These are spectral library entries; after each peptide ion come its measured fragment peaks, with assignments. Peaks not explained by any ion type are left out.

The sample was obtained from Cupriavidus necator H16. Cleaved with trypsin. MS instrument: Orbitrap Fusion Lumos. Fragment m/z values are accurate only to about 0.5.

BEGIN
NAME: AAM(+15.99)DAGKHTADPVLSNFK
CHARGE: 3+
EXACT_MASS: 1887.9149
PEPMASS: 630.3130
[804.32, 9999] y7
[543.09, 5302] b11^2
[450.48, 5180] b9^2
[805.36, 4604] y7 13C
[476.06, 3772] b5
[742.66, 3471] y14^2
[707.20, 3354] y6 or y13^2
[697.96, 3049] b14^2
[1091.54, 2925] y10
[641.68, 2605] b13^2
[624.30, 2453] precursor-H2O^3
[143.03, 2193] b2
[1085.51, 2125] b11
[919.43, 1730] y8
END
Match probability: 99%